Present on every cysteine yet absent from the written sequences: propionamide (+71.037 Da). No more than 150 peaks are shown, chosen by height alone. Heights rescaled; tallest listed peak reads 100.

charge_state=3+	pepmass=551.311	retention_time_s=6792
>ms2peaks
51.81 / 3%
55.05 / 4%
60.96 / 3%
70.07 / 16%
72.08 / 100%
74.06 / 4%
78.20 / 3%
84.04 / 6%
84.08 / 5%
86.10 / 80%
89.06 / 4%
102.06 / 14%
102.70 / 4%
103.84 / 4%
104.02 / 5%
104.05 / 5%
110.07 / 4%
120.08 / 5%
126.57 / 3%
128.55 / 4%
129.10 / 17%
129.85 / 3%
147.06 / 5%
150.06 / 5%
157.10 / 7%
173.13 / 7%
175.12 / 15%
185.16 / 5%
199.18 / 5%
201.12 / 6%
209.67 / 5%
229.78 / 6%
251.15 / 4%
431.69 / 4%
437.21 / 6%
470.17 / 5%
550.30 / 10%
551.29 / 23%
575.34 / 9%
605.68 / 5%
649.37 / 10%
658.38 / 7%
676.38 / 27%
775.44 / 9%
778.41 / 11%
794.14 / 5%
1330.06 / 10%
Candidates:
* LHDAIVEVVTCLLR 0.99
Elemental formula: C73H126N20O21S; Intensity explained: 60%; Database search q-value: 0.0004; From protein: Dynamin-1-like protein (DNM1L, O00429)
Assignments:
mz,ion
72.08,imm(V)
86.10,imm(L/I)
676.38,y5
175.12,y1
102.06,imm(E)
778.41,b7
649.37,b6
575.34,y4
173.13,internal VT-28
84.04,imm(E-18)
437.21,b4
201.12,internal VT
251.15,b2
74.06,imm(T)
110.07,imm(H)

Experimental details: The sample derives from Homo sapiens. Experimental condition: strain: SH-SY5Y; material: cell lysate tryptic digest (pooled, untreated cells); treatment: none (unconverted control digest); dose: none. Protein cleavage by trypsin. MS/MS acquired on Q Exactive.